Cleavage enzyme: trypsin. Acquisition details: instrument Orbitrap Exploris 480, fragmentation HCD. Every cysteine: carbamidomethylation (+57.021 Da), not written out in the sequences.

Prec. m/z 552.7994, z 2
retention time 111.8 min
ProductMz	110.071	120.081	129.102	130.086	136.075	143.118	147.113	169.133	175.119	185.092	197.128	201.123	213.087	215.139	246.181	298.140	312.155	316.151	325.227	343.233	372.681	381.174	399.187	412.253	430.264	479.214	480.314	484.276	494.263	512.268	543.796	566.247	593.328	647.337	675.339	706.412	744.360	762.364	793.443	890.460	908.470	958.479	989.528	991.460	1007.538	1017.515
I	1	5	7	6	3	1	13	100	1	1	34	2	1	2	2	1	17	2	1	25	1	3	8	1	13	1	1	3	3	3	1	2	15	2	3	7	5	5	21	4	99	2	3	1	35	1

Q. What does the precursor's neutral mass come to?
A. Result 1103.584 Da; calc: (m/z − 1.00728) × 2.

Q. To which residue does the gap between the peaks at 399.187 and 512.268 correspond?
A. The residue matching the gap of 113.081 is leucine or isoleucine (L/I), residue mass 113.084.

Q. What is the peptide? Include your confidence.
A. PVDSLYSPVK
Match confidence: almost certain
Could also be: n/a

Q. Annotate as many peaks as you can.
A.
ion	m/z
a_2	169.13
y_8	908.47
y_9	1007.54
b_2	197.13
y_3	343.23
y_7	793.44
b_3	312.16
y_5	593.33
y_4	430.26
y_1	147.11
b_4	399.19
y_1-18	129.10
y_6	706.41
y_1-17	130.09
b_7	762.36
b_7-18	744.36
y_8-18	890.46
b_5-18	494.26
Imm-Y	136.08
b_4-18	381.17
a_5	484.28
b_6	675.34
y_9-18	989.53
b_5	512.27
internal DSL	316.15
y_2	246.18
internal SL	201.12
b_9	958.48
a_6	647.34
internal DSLY	479.21
prec-18(2+)	543.80
internal DSL-18	298.14
internal SP	185.09
y_4-18	412.25

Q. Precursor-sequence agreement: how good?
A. By calculation the m/z is 552.8004, which means an error of -1.8 ppm.